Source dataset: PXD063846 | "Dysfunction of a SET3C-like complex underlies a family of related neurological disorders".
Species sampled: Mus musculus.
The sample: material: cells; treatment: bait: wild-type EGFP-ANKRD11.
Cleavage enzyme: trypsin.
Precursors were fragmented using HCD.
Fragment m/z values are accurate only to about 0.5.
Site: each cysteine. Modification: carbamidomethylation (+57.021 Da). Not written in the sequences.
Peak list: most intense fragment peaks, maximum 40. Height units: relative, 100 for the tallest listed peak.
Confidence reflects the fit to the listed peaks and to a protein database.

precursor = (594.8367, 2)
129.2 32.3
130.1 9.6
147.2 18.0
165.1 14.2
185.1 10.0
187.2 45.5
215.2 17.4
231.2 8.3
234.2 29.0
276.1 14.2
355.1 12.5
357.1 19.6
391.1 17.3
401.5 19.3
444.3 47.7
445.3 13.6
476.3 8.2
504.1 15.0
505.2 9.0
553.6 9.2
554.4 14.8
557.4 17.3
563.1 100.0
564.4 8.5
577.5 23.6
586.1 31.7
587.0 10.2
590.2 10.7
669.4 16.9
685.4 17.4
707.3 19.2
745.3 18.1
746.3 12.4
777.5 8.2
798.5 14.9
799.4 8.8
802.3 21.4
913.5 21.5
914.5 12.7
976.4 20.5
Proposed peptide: M[+15.9949]QDIKLPLSK (prob. 99%)
Modifications: oxidation on M1
Monoisotopic mass: 1187.6584 Da
Precursor mass error: +0.4 ppm
Intensity explained: 43%
Bonds covered: 7 of 9
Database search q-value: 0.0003
Protein match: Structural maintenance of chromosomes protein 1A (Smc1a, Q9CU62)
Position in protein: 935-944
Measured neutral mass: 1187.659 Da
Order taken from the database: M1-Q2, P7-L8
Assigned peaks:
129.2 32.3 y1-H2O
130.1 9.6 n/a
147.2 18.0 y1
165.1 14.2 n/a
185.1 10.0 n/a
187.2 45.5 n/a
215.2 17.4 n/a
231.2 8.3 n/a
234.2 29.0 y2
276.1 14.2 b2
355.1 12.5 n/a
357.1 19.6 n/a
391.1 17.3 b3
401.5 19.3 n/a
444.3 47.7 y4
445.3 13.6 y4 isotope
476.3 8.2 a4
504.1 15.0 b4
505.2 9.0 n/a
553.6 9.2 n/a
554.4 14.8 n/a
557.4 17.3 y5
563.1 100.0 n/a
564.4 8.5 n/a
577.5 23.6 n/a
586.1 31.7 precursor-H2O++
587.0 10.2 n/a
590.2 10.7 n/a
669.4 16.9 n/a
685.4 17.4 y6
707.3 19.2 n/a
745.3 18.1 b6
746.3 12.4 n/a
777.5 8.2 n/a
798.5 14.9 y7
799.4 8.8 y7 isotope
802.3 21.4 n/a
913.5 21.5 y8
914.5 12.7 y8 isotope
976.4 20.5 n/a